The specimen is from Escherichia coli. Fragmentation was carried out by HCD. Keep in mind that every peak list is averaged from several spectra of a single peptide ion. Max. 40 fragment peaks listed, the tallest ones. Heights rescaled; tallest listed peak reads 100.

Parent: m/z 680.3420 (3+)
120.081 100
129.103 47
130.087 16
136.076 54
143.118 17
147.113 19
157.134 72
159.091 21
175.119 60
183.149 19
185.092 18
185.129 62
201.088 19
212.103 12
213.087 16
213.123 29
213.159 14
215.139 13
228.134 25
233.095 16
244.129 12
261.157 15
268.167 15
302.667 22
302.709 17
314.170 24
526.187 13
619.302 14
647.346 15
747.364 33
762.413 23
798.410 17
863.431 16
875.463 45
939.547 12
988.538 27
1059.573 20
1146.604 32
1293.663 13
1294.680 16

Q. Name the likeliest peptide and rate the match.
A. {"LAEMETAFSALKQEVTDR": 0.99}

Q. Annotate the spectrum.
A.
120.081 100 imm(F)
129.103 47 unassigned
130.087 16 unassigned
136.076 54 unassigned
143.118 17 unassigned
147.113 19 unassigned
157.134 72 a2
159.091 21 unassigned
175.119 60 y1
183.149 19 unassigned
185.092 18 unassigned
185.129 62 b2
201.088 19 internal AE
212.103 12 unassigned
213.087 16 unassigned
213.123 29 unassigned
213.159 14 unassigned
215.139 13 unassigned
228.134 25 unassigned
233.095 16 unassigned
244.129 12 unassigned
261.157 15 unassigned
268.167 15 unassigned
302.667 22 unassigned
302.709 17 unassigned
314.170 24 b3
526.187 13 unassigned
619.302 14 y5
647.346 15 y11++
747.364 33 y6
762.413 23 unassigned
798.410 17 unassigned
863.431 16 y15++
875.463 45 y7
939.547 12 unassigned
988.538 27 y8
1059.573 20 y9
1146.604 32 y10
1293.663 13 y11
1294.680 16 y11 13C

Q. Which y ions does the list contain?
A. y1, y5, y6, y7, y8, y9, y10, y11 and y15.